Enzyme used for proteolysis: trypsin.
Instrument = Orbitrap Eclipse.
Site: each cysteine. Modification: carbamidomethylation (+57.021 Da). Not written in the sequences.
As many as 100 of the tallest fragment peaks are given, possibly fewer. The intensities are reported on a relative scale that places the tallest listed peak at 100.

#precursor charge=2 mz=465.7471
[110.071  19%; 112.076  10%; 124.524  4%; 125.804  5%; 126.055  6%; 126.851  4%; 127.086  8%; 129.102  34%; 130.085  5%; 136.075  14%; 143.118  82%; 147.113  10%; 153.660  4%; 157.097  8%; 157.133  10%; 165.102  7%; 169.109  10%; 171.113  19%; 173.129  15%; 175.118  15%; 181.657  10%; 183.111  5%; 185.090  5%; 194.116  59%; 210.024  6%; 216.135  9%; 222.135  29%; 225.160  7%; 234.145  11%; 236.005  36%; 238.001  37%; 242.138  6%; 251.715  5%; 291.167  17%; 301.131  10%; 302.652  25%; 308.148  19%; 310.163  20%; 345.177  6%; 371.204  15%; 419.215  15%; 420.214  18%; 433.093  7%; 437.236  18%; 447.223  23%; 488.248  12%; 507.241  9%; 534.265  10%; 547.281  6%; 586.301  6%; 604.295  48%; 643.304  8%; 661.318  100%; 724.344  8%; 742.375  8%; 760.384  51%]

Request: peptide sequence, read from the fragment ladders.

Charge 2+ and m/z 465.7471 put the neutral mass of the precursor at 929.480 Da.

y ladder as read from the C-terminus, with water plus a proton (19.018) as the base:
y1 147.113: +128.095 = K
y2 234.145: +87.032 = S
y3 291.167: +57.022 = G
y4 420.214: +129.047 = E
y5 507.241: +87.027 = S
y6 604.295: +97.054 = P
y7 661.318: +57.023 = G
y8 760.384: +99.066 = V
Step from the last y ion to MH+: 170.10 = possibly A + V, or G + L/I

The steps fix {170.10}VGPSEGSK, where a mass stands for residues that they leave open.

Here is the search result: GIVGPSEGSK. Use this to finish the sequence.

GI weighs 170.106, for the gap of 170.10.
Peptide mass: 929.482 Da (calculated).

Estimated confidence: 99%
Peak labels: [(147.113, "y1 +K"), (234.145, "y2 +S"), (291.167, "y3 +G"), (420.214, "y4 +E"), (507.241, "y5 +S"), (604.295, "y6 +P"), (302.652, "y6++"), (661.318, "y7 +G"), (760.384, "y8 +V"), (437.236, "y9++ +I"), (171.113, "b2 +GI"), (129.102, "y1-H2O"), (130.085, "y1-NH3"), (216.135, "y2-H2O"), (643.304, "y7-H2O"), (742.375, "y8-H2O"), (143.118, "a2"), (157.097, "internal-VG")]